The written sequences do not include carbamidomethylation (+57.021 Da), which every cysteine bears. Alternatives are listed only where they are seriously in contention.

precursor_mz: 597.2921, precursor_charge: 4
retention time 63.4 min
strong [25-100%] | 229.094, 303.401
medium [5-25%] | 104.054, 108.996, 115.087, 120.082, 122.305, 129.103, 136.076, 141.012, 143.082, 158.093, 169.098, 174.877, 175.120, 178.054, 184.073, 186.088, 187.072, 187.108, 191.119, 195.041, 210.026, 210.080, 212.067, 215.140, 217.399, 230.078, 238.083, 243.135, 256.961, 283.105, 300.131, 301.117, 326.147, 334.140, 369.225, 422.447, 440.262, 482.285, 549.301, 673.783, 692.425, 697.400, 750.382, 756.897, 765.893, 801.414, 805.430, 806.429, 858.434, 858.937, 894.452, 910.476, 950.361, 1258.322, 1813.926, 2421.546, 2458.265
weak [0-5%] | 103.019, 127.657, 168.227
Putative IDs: {"NNAADNANASDVDERHPLHGIR": "90%"}
PTMs: none
Chemical formula: C96H152N36O36
Calculated monoisotopic mass: 2385.1170 Da
Precursor error: +9.3 ppm
Bond coverage: 8 of 21
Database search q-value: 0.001
Residues whose order the peaks leave open: A4-A7, S10-H16, P17-L18, H19-I21
Annotation:
| m/z | ion |
|---|---|
| 229.094 | b2 |
| 212.067 | b2-NH3 |
| 300.131 | b3 |
| 175.120 | y1 |
| 765.893 | y13++ |
| 858.937 | y15++ iso1 |
| 283.105 | b3-NH3 |
| 801.414 | y14++ |
| 692.425 | y6 |
| 858.434 | y15++ |
| 158.093 | y1-NH3 |
| 301.117 | int. ADN |
| 482.285 | y4 |
| 549.301 | y9-NH3++ |

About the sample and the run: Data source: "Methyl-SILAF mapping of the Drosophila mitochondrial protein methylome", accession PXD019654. Sample organism: Drosophila melanogaster. Enzyme: trypsin. How were the ions fragmented? By HCD.